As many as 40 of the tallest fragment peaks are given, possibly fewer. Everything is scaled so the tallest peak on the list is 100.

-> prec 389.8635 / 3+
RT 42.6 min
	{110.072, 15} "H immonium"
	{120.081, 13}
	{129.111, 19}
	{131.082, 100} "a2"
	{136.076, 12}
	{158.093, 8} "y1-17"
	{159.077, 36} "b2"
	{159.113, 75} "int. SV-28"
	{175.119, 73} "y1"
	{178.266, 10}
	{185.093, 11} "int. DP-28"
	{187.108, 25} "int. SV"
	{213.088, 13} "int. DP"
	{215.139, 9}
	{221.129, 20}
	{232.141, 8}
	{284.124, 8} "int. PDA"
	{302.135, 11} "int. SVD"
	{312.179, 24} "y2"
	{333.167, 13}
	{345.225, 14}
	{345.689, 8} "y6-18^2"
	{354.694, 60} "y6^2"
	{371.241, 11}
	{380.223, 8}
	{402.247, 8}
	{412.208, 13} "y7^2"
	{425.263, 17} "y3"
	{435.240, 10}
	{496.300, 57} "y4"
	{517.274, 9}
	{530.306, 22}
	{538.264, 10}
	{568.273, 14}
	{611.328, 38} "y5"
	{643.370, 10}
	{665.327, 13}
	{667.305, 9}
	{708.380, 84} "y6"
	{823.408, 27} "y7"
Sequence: SASVDPDAIHR
ID confidence: firm, 99%
PTMs: none; Chemical formula: C48H78N16O18; Share of listed intensity explained: 74%; Backbone bonds with an ion: 8 of 10; Protein's organism: Rhizobium etli; Order not fixed by the main ion series: S1-A2, S3-V4

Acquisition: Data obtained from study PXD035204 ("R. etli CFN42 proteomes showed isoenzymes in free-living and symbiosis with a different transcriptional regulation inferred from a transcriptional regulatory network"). Sample species: Rhizobium etli CFN 42. Sample details: strain: CFN42; material: free-living cells; setting: free-living culture; time: 6 h growth; medium: minimal medium with ammonium chloride and succinate. The protease used was trypsin. The instrument in this experiment was LTQ; ions were fragmented by HCD.